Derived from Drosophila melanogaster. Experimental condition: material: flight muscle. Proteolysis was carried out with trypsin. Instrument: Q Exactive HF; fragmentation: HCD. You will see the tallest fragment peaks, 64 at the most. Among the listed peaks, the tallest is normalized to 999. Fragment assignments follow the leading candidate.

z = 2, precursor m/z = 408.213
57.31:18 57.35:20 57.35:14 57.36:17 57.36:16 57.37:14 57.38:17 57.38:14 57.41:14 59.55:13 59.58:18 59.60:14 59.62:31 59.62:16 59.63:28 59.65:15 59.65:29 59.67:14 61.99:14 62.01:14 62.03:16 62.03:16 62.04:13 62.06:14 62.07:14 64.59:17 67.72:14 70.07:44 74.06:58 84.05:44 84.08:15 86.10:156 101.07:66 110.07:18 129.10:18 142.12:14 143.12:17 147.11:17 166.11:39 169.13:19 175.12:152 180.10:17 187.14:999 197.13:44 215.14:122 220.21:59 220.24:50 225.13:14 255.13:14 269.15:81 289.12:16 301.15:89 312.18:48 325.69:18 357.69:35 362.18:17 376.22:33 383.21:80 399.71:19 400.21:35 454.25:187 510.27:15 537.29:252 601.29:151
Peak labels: y1 175.12 | y2 312.18 | y3 383.21 | y4 454.25 | y5 601.29 | y5++ 301.15 | y6++ 357.69 | b2 215.14 | b3 362.18 | y5-CH4SO 537.29 | y5-CH4SO++ 269.15 | y6-CH4SO++ 325.69 | b2-H2O 197.13 | a1 74.06 | a2 187.14 | p-CH4SO++ 376.22 | immonium L/I 86.10 | immonium H 110.07
Interpretation: TIM[Oxidation]AAHR, secure
PTMs: oxidation on M3
Molecular formula: C33H58N12O10S
Theoretical neutral mass: 814.4120 Da
Cleavages seen: 6 of 6
Observed mass: 814.411 Da
Order not shown by the fragments: none